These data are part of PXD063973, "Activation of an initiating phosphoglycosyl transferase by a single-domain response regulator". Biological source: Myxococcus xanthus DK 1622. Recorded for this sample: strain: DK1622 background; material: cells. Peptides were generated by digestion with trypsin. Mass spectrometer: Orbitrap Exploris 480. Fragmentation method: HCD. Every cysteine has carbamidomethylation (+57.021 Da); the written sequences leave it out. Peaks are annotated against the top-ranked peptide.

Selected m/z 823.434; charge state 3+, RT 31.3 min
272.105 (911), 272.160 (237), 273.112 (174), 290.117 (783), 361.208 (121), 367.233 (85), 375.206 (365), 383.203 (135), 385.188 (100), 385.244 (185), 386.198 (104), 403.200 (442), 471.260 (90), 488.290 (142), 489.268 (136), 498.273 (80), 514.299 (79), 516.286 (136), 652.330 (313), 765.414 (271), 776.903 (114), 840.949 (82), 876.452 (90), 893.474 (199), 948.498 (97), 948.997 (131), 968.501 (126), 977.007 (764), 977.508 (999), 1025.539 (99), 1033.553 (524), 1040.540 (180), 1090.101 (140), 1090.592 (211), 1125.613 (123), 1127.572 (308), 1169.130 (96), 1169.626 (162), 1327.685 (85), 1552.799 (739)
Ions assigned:
361.208 y3
489.268 y4
652.330 y5
765.414 y6
893.474 y7
1040.540 y8
1127.572 y9
1327.685 y11
1552.799 y14
776.903 y14^2
840.949 y15^2
948.498 y17^2
977.007 y18^2
1033.553 y19^2
1090.101 y20^2
1125.613 y21^2
1169.130 y22^2
290.117 b3
403.200 b4
516.286 b5
471.260 y4-H2O
876.452 y7-NH3
968.501 y18-NH3^2
272.105 b3-H2O
385.188 b4-H2O
498.273 b5-H2O
375.206 a4
488.290 a5
272.160 int. SAL
385.244 int. SALL
948.997 y17^2 iso1
977.508 y18^2 iso1
1169.626 y22^2 iso1
Likeliest peptide: MSALLGNTKPGASLSFQLYQDVK 0.99
Chemical formula: C110H178N28O34S
Protein's organism: Myxococcus xanthus
Neutral mass: 2467.280 Da
Residues the ladder does not order: N7-T8, P10-A12, S13-L14, D21-K23